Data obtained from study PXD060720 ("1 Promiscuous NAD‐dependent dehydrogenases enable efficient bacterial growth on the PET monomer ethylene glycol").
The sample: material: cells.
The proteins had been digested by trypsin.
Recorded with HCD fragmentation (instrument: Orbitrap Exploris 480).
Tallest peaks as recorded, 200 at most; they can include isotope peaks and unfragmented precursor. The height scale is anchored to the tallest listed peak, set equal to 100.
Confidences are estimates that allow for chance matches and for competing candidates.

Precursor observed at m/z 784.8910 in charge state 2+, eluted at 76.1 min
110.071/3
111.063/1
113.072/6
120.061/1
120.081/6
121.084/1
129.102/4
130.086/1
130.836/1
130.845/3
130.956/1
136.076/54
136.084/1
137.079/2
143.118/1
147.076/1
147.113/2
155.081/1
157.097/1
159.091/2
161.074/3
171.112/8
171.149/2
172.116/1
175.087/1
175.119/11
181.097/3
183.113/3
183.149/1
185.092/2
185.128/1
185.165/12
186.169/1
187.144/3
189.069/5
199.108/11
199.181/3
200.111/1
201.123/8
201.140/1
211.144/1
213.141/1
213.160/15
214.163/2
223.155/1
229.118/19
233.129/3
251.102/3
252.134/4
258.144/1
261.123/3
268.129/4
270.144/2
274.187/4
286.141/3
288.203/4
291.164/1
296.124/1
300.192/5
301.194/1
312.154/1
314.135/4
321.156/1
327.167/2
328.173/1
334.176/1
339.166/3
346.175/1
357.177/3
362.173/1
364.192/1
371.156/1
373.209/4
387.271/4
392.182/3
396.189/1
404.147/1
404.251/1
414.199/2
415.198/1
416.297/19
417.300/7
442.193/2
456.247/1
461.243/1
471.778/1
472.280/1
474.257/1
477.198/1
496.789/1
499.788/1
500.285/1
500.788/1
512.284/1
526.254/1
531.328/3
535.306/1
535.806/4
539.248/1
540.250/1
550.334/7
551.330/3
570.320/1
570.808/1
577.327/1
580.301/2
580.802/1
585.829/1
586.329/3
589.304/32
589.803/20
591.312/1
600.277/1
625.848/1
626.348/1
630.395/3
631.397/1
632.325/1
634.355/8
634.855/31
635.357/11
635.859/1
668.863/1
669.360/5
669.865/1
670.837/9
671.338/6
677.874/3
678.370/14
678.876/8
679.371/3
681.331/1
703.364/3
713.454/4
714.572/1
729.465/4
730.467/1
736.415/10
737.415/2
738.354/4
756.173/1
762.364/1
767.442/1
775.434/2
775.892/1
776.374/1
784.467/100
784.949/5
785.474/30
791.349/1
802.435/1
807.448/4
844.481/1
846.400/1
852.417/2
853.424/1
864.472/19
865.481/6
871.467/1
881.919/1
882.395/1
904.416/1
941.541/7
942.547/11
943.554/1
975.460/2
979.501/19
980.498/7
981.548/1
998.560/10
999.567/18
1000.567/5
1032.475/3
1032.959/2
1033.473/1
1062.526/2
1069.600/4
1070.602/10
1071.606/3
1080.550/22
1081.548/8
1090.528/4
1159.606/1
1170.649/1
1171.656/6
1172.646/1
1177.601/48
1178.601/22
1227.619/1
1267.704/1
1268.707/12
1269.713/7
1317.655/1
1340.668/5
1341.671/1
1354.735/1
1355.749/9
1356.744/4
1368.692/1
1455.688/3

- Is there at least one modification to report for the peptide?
  No reportable modification.

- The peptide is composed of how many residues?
  Peptide length = 13 residues.

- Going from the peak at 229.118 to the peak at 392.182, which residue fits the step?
  A gap of 163.064 fits tyrosine (Y), residue mass 163.063.

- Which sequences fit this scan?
  1. IDYPTDGAWYIVR	0.99

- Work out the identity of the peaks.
  Y immonium = 136.076, y10 = 1177.601, y10 2+ = 589.304, y9 = 1080.550, y10 iso1 = 1178.601, y10 2+ iso1 = 589.803, y7 = 864.472, b2 = 229.118, y8 = 979.501, internal IV = 213.160, internal IV-CO = 185.165, y1 = 175.119, internal PT = 199.108, y5 = 736.415, y11 2+ = 670.837, y9 iso1 = 1081.548, internal PT-CO = 171.112, a2 = 201.123, y8 iso1 = 980.498, y4 = 550.334, y7 iso1 = 865.481, y11 2+ iso1 = 671.338, y11 = 1340.668, y6 = 807.448, y3 = 387.271, internal PTD = 314.135, y2 = 274.187, internal PT-H2O = 181.097, y12 = 1455.688, internal YP = 261.123, internal YP-CO = 233.129, b3 = 392.182, internal PTDGA = 442.193, y5 iso1 = 737.415, W immonium = 159.091, Y immonium iso1 = 137.079, y10-H2O 2+ = 580.301, internal IV iso1 = 214.163, internal IV-CO iso1 = 186.169, y11 iso1 = 1341.671, internal DYPT = 477.198, internal PT-CO iso1 = 172.116, internal PTD-H2O = 296.124, internal PTDG = 371.156, parent-H2O 2+ = 775.892, parent-NH3 2+ = 776.374, internal YPT = 362.173, internal PT iso1 = 200.111, y10-H2O 2+ iso1 = 580.802

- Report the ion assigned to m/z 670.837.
  The peak at m/z 670.837 is y11 2+: the last 11 residues (YPTDGAWYIVR), charge 2+.

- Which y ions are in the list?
  y1, y2, y3, y4, y5, y6, y7, y8, y9, y10, y11 and y12.

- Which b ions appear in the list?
  b2 and b3.